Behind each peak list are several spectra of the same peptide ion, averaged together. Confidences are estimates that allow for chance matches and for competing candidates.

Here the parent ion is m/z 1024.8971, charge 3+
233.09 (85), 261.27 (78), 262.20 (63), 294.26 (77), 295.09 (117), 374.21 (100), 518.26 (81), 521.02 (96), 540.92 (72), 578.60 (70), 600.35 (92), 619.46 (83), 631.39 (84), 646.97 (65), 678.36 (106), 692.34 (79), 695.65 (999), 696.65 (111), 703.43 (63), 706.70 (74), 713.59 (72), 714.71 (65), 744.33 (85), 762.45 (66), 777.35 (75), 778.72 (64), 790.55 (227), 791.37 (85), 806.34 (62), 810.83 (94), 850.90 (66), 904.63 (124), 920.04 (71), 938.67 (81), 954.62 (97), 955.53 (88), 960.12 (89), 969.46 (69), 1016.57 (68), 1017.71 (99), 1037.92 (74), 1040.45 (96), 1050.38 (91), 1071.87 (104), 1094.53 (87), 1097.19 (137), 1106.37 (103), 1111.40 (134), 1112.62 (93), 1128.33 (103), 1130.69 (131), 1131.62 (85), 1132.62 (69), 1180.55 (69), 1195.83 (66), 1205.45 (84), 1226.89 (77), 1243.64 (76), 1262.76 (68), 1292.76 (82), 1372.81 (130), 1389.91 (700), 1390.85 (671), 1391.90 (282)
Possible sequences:
1) IFSGSYAENAAFNPTLPPLQGALILLNLK (confidence 90%)
Modifications: none | Formula: C144H226N34O40 | Theoretical neutral mass: 3071.6696 Da | Intensity explained: 47% | Protein: Cytidine deaminase (cdd, P0ABF6) | Order not shown by the fragments: I1-F2, S3-N9, F12-N13, P14-L16, L19-Q20, G21-L23, N27-K29
Explained peaks:
a2: 233.09
b2: 261.27
y3: 374.21
y5: 600.35
y12²⁺: 646.97
y13²⁺: 695.65
y6: 713.59
y16²⁺: 850.90
y9: 954.62
b9: 969.46
b10: 1040.45
b11-NH3: 1094.53
b11: 1111.40
b23²⁺: 1180.55
y11: 1195.83
y12: 1292.76
y13-NH3: 1372.81
y13: 1389.91
y13 iso1: 1390.85

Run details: The material is from Escherichia coli. The spectra were recorded with HCD fragmentation. Expect fragment mass errors of up to 0.5 m/z.